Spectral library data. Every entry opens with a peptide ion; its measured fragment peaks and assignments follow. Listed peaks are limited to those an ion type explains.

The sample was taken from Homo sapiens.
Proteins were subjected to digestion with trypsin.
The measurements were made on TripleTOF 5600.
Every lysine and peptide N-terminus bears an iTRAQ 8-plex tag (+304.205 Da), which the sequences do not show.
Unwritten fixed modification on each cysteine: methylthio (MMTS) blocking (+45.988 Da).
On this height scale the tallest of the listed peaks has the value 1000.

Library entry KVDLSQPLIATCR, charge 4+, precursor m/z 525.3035
101.071   62 immonium Q
112.088   47 immonium R-NH3
158.091   135 y1-NH3
175.120   195 y1
183.150   355 int PL-CO
185.130   71 int IA
201.122   109 int LS
211.145   201 int PL
215.102   57 int VD
307.091   182 y2-NH3
324.122   59 y2
408.138   93 y3-NH3
418.791   133 b2^2
425.160   130 y3
479.165   36 y4-NH3
496.206   519 y4
532.845   114 b4^2
609.291   1000 y5
631.383   106 b6-H2O^2
640.396   206 b6^2
722.360   204 y6
737.512   303 b1
819.417   477 y7
836.575   21 b2
951.604   561 b3
1133.707   167 b5-H2O
P(correct): 0.99

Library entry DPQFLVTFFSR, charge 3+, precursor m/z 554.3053
158.095   88 y1-NH3
226.117   88 int PQ
245.124   66 y2-NH3
249.123   176 int TF
262.148   66 y2
409.216   66 y3
420.237   1000 b1
517.287   66 b2
556.294   244 y4
645.343   375 b3
657.339   358 y5
775.375   56 b4-NH3
792.416   185 b4
869.482   178 y7
1127.587   22 y9-NH3
P(correct): 0.99

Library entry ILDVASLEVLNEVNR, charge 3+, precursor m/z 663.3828
175.120   263 y1
272.132   158 y2-NH3
289.164   357 y2
388.224   347 y3
418.294   1000 b1
646.407   774 b3
744.413   631 y6
816.505   158 b5
843.480   368 y7
903.532   161 b6
955.476   105 y8-NH3
972.511   105 y8
998.599   105 b7-H2O
1145.659   158 b8
1243.668   210 y11
P(correct): 0.99

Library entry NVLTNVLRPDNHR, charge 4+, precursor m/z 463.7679
110.073   265 immonium H
158.094   113 y1-NH3
175.120   313 y1
305.213   107 tag ion
391.258   68 a1
419.255   1000 b1
426.225   237 y3
454.245   91 y7^2
459.258   76 precursor-H2O^4
490.325   181 a2
503.784   45 y8^2
518.326   653 b2
631.401   38 b3
638.294   139 y5
658.850   39 y11-H2O^2
667.878   60 y11^2
777.364   30 y6-NH3
828.476   48 b5-H2O
1120.606   116 y9
1221.655   252 y10
P(correct): 0.99